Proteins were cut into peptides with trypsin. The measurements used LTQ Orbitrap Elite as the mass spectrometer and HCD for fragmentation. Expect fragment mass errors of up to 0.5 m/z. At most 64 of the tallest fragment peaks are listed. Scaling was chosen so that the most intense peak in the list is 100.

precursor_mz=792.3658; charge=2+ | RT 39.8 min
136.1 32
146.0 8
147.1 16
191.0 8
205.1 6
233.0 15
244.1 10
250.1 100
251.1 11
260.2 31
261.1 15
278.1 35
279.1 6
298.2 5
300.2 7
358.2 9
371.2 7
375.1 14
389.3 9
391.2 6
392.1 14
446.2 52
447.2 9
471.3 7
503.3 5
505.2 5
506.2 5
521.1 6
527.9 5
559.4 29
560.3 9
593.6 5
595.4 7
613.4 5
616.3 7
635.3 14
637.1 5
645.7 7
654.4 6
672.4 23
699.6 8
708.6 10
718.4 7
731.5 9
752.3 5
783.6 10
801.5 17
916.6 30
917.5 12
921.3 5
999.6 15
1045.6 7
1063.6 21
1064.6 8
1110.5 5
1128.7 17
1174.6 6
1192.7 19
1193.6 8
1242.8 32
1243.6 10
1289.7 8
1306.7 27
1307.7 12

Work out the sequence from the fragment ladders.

With a charge of 2+, the precursor at m/z 792.3658 amounts to 1582.717 Da as a neutral molecule.

The y series goes from the C-terminus, and its starting value is water plus a proton (19.018):
y1 147.1: +128.1 = K/Q
y2 260.2: +113.1 = L/I
y3 389.3: +129.1 = E
y4 446.2: +56.9 = G
y5 559.4: +113.2 = L/I
y6 672.4: +113.0 = L/I
y7 801.5: +129.1 = E
y8 916.6: +115.1 = D
y9 1063.6: +147.0 = a gap consistent with F, or M(+15.99)
y10 1192.7: +129.1 = E
y11 1306.7: +114.0 = N
From the final y ion to the full peptide (MH+): 277.0 = a mass that would fit N + Y

Starting from a proton (1.007), the b series reads from the N-terminus:
b2 278.1: +277.1 = a mass that would fit N + Y
b3 392.1: +114.0 = N
b4 521.1: +129.0 = E

What the steps support is <277.1>NE<147.0>DELLGEL(K/Q); they leave the rest open. Mass does not tell L from I, so L stands for either.

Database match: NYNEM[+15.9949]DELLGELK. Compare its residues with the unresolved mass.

- NY: calculated 277.106, observed 277.1
- M[+15.9949]: calculated 147.035, observed 147.0
The peptide's calculated mass is 1582.718 Da.

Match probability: 99%
Ions assigned: 147.1 [y1 +K] | 260.2 [y2 +L] | 389.3 [y3 +E] | 446.2 [y4 +G] | 559.4 [y5 +L] | 672.4 [y6 +L] | 801.5 [y7 +E] | 916.6 [y8 +D] | 1063.6 [y9 +M[+15.9949]] | 1192.7 [y10 +E] | 1306.7 [y11 +N] | 278.1 [b2 +NY] | 392.1 [b3 +N] | 521.1 [b4 +E] | 371.2 [y3-H2O] | 654.4 [y6-H2O] | 1045.6 [y9-H2O] | 1174.6 [y10-H2O] | 375.1 [b3-NH3] | 503.3 [b4-H2O] | 250.1 [a2] | 1110.5 [a9] | 783.6 [precursor-H2O 2+] | 136.1 [imm. Y] | 447.2 [y4 13C] | 560.3 [y5 13C] | 917.5 [y8 13C] | 1064.6 [y9 13C] | 1193.6 [y10 13C] | 1307.7 [y11 13C]